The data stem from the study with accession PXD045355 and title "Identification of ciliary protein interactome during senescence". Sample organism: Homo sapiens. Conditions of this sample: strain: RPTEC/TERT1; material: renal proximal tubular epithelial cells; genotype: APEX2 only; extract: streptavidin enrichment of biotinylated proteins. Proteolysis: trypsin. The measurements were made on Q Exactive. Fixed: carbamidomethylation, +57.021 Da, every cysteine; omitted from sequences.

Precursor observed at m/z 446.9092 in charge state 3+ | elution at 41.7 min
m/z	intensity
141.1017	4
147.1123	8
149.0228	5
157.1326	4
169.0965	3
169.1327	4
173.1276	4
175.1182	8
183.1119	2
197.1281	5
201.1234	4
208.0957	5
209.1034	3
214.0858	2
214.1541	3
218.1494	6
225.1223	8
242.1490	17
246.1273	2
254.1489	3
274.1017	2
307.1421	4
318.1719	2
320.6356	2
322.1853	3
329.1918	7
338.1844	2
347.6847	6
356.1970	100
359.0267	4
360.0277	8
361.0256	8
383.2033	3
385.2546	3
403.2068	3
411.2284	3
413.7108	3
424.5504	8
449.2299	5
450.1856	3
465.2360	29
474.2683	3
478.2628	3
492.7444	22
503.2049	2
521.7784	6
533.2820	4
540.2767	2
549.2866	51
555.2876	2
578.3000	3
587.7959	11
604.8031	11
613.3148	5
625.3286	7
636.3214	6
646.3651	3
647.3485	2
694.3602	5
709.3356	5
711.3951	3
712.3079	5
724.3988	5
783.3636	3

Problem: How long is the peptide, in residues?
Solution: The peptide has 12 residues.

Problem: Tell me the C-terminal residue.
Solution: Arginine (R).

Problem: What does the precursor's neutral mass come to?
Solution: 1337.706 Da; that is (m/z − 1.00728) times 3.

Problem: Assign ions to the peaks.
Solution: int. LS-CO (173.1276), y1 (175.1182), int. LS-H2O (183.1119), int. LS (201.1234), a2 (214.1541), b2-NH3 (225.1223), b2 (242.1490), int. SAD (274.1017), y3 (329.1918), y6-NH3++ (347.6847), y6++ (356.1970), int. PER (383.2033), y7++ (413.7108), y8++ (449.2299), y9++ (492.7444), y10-H2O++ (540.2767), y10++ (549.2866), y11-NH3++ (604.8031), y11++ (613.3148), y6-NH3 (694.3602)

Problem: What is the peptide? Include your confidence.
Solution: LQLSADPERPGR
Posterior probability: 0.99

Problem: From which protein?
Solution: Sharpin (SHARPIN, Q9H0F6), residues 44 to 55.

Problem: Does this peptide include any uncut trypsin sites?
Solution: Missed cleavages: none.